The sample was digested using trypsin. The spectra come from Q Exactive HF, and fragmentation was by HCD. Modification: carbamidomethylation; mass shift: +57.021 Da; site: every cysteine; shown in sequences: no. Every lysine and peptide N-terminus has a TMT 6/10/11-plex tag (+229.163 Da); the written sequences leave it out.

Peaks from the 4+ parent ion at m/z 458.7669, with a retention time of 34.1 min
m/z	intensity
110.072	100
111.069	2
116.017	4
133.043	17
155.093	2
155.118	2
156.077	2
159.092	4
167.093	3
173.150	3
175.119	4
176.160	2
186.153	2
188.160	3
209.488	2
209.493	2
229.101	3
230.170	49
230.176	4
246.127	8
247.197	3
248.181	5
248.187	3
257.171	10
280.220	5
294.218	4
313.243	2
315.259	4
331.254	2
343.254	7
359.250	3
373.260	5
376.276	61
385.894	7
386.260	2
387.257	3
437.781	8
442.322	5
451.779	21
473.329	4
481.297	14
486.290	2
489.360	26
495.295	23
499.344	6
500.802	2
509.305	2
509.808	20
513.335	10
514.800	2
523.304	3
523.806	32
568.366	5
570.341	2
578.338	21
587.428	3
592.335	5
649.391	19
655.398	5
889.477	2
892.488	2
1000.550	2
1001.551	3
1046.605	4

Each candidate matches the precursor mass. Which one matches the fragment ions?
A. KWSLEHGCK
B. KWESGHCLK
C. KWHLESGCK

Answer B: KWESGHCLK.

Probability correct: 99%
Explained peaks: 110.072 is imm(H); 133.043 is imm(C(cam)); 159.092 is imm(W); 230.170 is intact tag; 294.218 is b1^2+; 359.250 is y1-NH3; 376.276 is y1; 387.257 is b2^2+; 451.779 is b3^2+; 486.290 is b4-H2O^2+; 489.360 is y2; 495.295 is b4^2+; 514.800 is b5-H2O^2+; 523.806 is b5^2+; 587.428 is b1; 592.335 is b6^2+; 649.391 is y3; 1046.605 is b5